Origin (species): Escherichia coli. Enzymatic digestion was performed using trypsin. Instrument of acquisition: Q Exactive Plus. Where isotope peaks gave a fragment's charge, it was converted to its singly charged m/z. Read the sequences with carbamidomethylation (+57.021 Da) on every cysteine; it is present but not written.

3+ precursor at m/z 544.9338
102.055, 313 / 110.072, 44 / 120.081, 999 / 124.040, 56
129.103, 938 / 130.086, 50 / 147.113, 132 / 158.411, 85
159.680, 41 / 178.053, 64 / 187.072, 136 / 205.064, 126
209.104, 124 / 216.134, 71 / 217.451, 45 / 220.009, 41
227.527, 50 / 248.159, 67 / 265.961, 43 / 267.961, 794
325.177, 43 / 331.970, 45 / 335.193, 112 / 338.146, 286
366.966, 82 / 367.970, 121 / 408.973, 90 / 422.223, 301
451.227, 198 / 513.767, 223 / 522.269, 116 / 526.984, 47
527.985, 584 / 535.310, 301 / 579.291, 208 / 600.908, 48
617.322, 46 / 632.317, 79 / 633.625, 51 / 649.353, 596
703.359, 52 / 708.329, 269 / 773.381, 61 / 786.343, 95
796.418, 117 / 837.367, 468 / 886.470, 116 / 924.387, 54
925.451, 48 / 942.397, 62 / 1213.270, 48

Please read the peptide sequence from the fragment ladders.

Precursor at m/z 544.9338 and 3+, hence neutral mass 1631.780 Da.

y series (read from the C-terminus; start 19.018, water plus a proton):
y1 147.113: +128.095 = K
y2 248.159: +101.046 = T
y3 335.193: +87.034 = S
y4 422.223: +87.030 = S
y5 535.310: +113.087 = L/I
y6 649.353: +114.043 = N
y7 796.418: +147.065 = F
y8 925.451: +129.033 = E
The whole peptide (MH+) lies 707.34 above the last y ion, matching residues not identified by this step

b fragments, read from the N-terminus, starting with one proton (1.007):
b2 209.104: +208.097 = possibly A + H (order not shown)
b3 338.146: +129.042 = E
b4 451.227: +113.081 = L/I
b5 522.269: +71.042 = A
b6 579.291: +57.022 = G
b7 708.329: +129.038 = E
b8 837.367: +129.038 = E

Partial sequence: <208.097>ELAGEEFNLSSTK. L is written for L/I.

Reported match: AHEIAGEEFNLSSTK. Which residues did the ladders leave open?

AH weighs 208.096, for the gap of 208.097.
Its calculated mass is 1631.779 Da, and the precursor gives 1631.780.

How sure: confident, 99%
Fragment assignments:
147.11: y1
248.16: y2
335.19: y3
422.22: y4
535.31: y5
649.35: y6
325.18: y6²⁺
796.42: y7
925.45: y8
209.10: b2
338.15: b3
451.23: b4
522.27: b5
579.29: b6
708.33: b7
837.37: b8
129.10: y1-H2O
130.09: y1-NH3
632.32: y6-NH3
187.07: int(GE)
102.06: imm. E
110.07: imm. H
120.08: imm. F